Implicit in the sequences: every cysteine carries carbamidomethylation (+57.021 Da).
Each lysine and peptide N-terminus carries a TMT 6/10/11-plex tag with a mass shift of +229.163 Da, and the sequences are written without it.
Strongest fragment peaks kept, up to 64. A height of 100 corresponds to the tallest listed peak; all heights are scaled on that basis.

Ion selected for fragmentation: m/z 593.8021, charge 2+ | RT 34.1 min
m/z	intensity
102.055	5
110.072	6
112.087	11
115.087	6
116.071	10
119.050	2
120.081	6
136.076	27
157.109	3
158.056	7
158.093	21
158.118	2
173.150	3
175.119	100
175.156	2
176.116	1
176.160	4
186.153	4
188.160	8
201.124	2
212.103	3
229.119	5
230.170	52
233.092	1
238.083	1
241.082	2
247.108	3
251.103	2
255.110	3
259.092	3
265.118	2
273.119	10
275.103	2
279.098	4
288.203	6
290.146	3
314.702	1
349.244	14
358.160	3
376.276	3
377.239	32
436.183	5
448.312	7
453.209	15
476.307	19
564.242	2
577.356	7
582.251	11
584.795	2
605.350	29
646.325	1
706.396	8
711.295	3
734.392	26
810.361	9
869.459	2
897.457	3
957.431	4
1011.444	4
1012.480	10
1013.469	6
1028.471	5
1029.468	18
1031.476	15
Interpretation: FVEEYDR 99%
Mods: only the fixed ones
Chemical formula: C51[13C]4H80N11[15N]O17
Theoretical neutral mass: 1185.5869 Da
Intensity explained: 78%
Stretches of unproven order: none
Assigned peaks: 102.055 imm E, 112.087 imm R-17, 120.081 imm F, 136.076 imm Y, 157.109 y(1)-18, 158.093 y(1)-17, 175.119 y(1), 201.124 internal VE-28, 229.119 internal VE, 230.170 whole tag, 241.082 internal EE-18, 251.103 internal YD-28, 259.092 internal EE, 273.119 y(2)-17, 279.098 internal YD, 290.146 y(2), 349.244 a(1), 358.160 internal VEE, 377.239 b(1), 436.183 y(3)-17, 448.312 a(2), 453.209 y(3), 476.307 b(2), 564.242 y(4)-18, 577.356 a(3), 582.251 y(4), 584.795 prec-18^2, 605.350 b(3), 706.396 a(4), 711.295 y(5), 734.392 b(4), 810.361 y(6), 869.459 a(5), 897.457 b(5), 1012.480 b(6)

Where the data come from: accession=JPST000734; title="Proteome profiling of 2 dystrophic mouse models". The specimen is from Mus musculus. Experimental condition: strain: C57BL/6 background; material: tibialis anterior muscle; health: mixed: healthy and Duchenne muscular dystrophy models; multiplexed genotypes: wild type, mdx, mdx52 (3 mice each); fraction: IEF fraction 28. For digestion, trypsin was used. Spectra from Q Exactive, fragmentation method HCD.